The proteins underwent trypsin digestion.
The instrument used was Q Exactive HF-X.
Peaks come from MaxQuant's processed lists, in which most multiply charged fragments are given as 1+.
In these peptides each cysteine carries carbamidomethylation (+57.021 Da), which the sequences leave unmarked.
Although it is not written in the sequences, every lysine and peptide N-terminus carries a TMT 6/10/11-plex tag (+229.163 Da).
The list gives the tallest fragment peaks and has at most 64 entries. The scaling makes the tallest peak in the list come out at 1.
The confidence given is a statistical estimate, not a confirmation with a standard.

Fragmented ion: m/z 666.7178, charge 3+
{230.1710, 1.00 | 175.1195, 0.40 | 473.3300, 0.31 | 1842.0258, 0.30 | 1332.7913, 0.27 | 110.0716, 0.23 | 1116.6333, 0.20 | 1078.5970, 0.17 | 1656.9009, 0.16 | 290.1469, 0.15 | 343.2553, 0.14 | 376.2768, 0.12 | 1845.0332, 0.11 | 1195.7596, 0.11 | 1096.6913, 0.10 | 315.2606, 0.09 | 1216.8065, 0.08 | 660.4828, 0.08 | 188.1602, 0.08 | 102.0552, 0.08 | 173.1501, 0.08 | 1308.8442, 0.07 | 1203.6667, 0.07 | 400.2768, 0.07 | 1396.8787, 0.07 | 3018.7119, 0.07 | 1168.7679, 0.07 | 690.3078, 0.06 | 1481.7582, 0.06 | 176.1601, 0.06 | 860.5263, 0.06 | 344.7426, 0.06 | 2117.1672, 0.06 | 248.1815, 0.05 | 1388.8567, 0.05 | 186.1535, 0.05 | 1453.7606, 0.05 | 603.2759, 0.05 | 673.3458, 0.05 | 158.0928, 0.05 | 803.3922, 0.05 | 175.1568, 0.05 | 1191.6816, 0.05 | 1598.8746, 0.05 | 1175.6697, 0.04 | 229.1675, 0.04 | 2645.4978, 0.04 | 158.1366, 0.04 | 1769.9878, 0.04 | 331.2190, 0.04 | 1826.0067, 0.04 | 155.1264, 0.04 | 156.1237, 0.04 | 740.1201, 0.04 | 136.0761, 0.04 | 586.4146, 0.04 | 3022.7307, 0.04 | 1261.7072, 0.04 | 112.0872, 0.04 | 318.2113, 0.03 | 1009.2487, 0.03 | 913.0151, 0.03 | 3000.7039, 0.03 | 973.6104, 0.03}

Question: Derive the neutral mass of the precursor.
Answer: (m/z − 1.00728) × 3 = 1997.132 Da.

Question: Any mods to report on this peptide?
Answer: No reportable modification.

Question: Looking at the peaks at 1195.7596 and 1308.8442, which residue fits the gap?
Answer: Spacing 113.0846 -> leucine or isoleucine (L/I), residue mass 113.0841.

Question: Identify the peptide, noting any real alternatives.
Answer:
1. LGPAGNKVISPSEDR	99%

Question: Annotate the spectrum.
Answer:
Imm-E 102.0552
Imm-R-17 112.0872
y1-17 158.0928
y1 175.1195
cleaved tag 230.1710
y2 290.1469
a1 315.2606
b1 343.2553
b2 400.2768
y5 603.2759
y6 690.3078
y7 803.3922
b7 1096.6913
b8 1195.7596
b9 1308.8442
y13 1598.8746

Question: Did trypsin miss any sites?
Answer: Yes, 1; the enzyme did not cut after K7.

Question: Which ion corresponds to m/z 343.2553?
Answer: At m/z 343.2553: b1, corresponding to the first residue (L), charge 1+.

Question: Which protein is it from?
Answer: Protein kinase C alpha type (PRKCA, P17252), residues 310 to 324.